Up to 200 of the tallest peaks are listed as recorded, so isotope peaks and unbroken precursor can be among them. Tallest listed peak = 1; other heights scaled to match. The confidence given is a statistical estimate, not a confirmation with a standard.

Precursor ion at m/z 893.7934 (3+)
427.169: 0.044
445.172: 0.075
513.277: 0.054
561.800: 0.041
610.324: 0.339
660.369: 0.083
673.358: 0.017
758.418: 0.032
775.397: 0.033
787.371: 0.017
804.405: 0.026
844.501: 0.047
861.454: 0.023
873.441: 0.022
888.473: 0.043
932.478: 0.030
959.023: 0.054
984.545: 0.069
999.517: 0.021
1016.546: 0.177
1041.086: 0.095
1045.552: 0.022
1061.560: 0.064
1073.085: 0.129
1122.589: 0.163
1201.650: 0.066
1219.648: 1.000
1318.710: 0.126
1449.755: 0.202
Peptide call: EEWISNTVTAVMVPPHIDGSEIVR
Chance of being right: 0.90
Elemental formula: C118H187N31O38S | Precursor error: +7.8 ppm | Intensity explained: 75% | Precursor neutral mass: 2678.358 Da | Order taken from the database: E1-W3, S5-V11, G19-R24
Assignments:
mz,ion
427.169,b3-H2O
445.172,b3
513.277,y9++
561.800,y10++
610.324,y11++
660.369,y6
775.397,y7
888.473,y8
1061.560,y20++
1122.589,y10
1201.650,y11-H2O
1219.648,y11
1318.710,y12
1449.755,y13

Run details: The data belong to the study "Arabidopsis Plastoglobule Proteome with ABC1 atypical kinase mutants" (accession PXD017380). Organism(s): Arabidopsis thaliana. Sample conditions: strain: Col-0; time: 2.5 weeks growth; medium: soil, 16 hour photoperiod. Proteolytic enzyme: trypsin. Measured on Q Exactive.